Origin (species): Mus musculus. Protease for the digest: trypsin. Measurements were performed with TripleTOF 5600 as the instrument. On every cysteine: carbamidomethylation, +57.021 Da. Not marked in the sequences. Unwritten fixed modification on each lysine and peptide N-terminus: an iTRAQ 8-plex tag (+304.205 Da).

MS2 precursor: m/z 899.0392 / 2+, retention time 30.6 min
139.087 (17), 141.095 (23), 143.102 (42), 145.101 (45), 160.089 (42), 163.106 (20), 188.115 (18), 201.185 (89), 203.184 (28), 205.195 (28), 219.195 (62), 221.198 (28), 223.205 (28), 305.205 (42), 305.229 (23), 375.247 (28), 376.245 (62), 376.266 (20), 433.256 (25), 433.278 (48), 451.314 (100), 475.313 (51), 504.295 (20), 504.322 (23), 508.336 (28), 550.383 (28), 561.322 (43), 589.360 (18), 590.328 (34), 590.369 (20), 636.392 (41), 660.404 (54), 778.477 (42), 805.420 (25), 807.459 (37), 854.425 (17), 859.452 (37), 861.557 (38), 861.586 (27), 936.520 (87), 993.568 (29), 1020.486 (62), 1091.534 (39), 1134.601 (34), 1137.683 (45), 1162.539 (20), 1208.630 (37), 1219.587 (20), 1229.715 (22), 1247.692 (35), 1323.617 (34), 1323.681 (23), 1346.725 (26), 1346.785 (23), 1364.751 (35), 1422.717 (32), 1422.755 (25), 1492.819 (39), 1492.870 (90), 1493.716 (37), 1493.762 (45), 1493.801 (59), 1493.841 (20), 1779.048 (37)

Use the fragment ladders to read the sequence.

The precursor at m/z 899.0392 with charge 2+ has a neutral mass of 1796.064 Da.

Here is the y series, read from the C-terminus and starting from water plus a proton (19.018):
y1 451.314: +432.296 = K(+304.21)
y2 550.383: +99.069 = V
y? 861.557: +311.174 = a gap, not read here
y? 1137.683: +276.126 = possibly E + F
From the final y ion to the full peptide (MH+): 659.39 = a gap, not read here

b-ion series, N-terminus onward, starting at 1.007 (a proton):
b1 433.278: +432.271 = Q with the terminal +304.21
b? 561.322: +128.044 = possibly Q, or A + G
b? 660.404: +99.082 = V
b? 807.459: +147.055 = F
b? 936.520: +129.061 = E
b? 1134.601: +198.081 = possibly P + T
b? 1247.692: +113.091 = L/I
Subtracting water and the last b ion from MH+: 531.37 = possibly K(+304.21) + V

Putting the steps together: Q[gap 128.044]VFE[gap 198.081]LVK. This is not a full sequence. L stands for leucine or isoleucine, which have the same mass.

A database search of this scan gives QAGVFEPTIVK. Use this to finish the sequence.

- AG: calculated 128.059, observed 128.044
- PT: calculated 198.100, observed 198.081
The whole peptide comes to 1796.066 Da, against 1796.064 measured.

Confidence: 0.99
Assigned peaks: y1 = 451.314; y2 = 550.383; y5 = 861.557; y7 = 1137.683; b1 = 433.278; b3 = 561.322; b4 = 660.404; b5 = 807.459; b6 = 936.520; b8 = 1134.601; b9 = 1247.692; b10 = 1346.785